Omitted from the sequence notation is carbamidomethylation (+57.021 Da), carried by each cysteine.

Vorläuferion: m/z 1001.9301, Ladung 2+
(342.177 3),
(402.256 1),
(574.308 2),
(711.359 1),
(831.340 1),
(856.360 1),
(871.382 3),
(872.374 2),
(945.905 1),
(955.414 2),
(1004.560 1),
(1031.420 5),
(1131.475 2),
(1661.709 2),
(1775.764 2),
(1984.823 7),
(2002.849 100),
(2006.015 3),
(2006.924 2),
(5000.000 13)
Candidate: NNLCEEIVCCHGDQVR
Assignment confidence: probable
Precursor mass error: +0.1 ppm
Cleavages seen: 4 of 15
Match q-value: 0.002
Measured neutral mass: 2001.846 Da
Order not shown by the fragments: N1-L3, C4-V8, H11-R16
Fragment annotation: [(342.177, "b3"), (711.359, "y6"), (831.340, "y13²⁺"), (856.360, "b7-NH3"), (871.382, "y7"), (955.414, "b8-NH3"), (1031.420, "y8"), (1661.709, "y13"), (2002.849, "parent")]

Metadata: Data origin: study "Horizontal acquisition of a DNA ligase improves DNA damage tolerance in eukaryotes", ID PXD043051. The origin of the sample is Adineta vaga. The sample: material: whole animal soluble protein extract. Protease for the digest: trypsin. The instrument used was timsTOF Pro.